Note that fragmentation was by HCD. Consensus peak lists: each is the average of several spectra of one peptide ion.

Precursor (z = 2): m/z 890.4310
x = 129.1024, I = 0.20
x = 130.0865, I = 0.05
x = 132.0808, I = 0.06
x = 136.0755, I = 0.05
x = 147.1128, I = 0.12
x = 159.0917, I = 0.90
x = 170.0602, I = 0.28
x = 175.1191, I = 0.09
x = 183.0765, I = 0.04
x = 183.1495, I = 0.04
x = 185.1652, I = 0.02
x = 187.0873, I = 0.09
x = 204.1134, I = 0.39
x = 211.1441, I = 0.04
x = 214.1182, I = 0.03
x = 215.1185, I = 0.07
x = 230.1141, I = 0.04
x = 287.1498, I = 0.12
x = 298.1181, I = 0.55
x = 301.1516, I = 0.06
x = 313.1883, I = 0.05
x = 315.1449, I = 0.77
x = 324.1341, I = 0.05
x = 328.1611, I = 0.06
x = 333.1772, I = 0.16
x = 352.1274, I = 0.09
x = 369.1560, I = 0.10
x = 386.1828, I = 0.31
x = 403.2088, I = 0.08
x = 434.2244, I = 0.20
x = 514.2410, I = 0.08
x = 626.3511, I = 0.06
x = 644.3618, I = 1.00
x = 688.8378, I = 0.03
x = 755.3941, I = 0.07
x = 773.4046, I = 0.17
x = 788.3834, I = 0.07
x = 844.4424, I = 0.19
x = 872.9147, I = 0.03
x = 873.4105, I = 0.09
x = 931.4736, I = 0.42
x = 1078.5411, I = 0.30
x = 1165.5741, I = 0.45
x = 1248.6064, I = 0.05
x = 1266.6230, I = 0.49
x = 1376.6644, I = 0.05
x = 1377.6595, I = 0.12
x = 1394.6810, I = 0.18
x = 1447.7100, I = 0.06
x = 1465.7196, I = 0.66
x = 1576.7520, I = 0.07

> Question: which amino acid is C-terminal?
Lysine, i.e. K.

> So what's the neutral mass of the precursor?
Taking the proton mass 1.00728 off the m/z and then multiplying by 2 gives 1778.847 Da.

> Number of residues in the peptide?
16 residues.

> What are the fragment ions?
y_1 +K 147.1128
y_3 +GE 333.1772
y_4 +T 434.2244
y_6 +PL 644.3618
y_7 +E 773.4046
y_8 +A 844.4424
y_9 +S 931.4736
y_10 +F 1078.5411
y_11 +S 1165.5741
y_12 +T 1266.6230
y_13 +Q 1394.6810
y_14 +A 1465.7196
b_2 +WQ 315.1449
b_3 +A 386.1828
b_4 +Q 514.2410
y_1-H2O 129.1024
y_1-NH3 130.0865
y_6-H2O 626.3511
y_7-H2O 755.3941
y_12-H2O 1248.6064
y_13-H2O 1376.6644
y_13-NH3 1377.6595
y_13-H2O^2 688.8378
y_15-NH3 1576.7520
y_15-H2O^2 788.3834
b_2-NH3 298.1181
b_3-NH3 369.1560
a_2 287.1498
PL-CO internal 183.1495
PL internal 211.1441
QT internal 230.1141
AQT internal 301.1516
QAQ internal 328.1611
imm W 159.0917

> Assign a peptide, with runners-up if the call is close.
WQAQTSFSAEPLTGEK (prob. 0.99)

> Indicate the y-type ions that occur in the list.
y1, y3, y4, y6, y7, y8, y9, y10, y11, y12, y13 and y14.

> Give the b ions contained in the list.
b2, b3 and b4.

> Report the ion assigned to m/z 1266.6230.
Peak m/z 1266.6230 -> y_12: the last 12 residues (TSFSAEPLTGEK), charge 1+.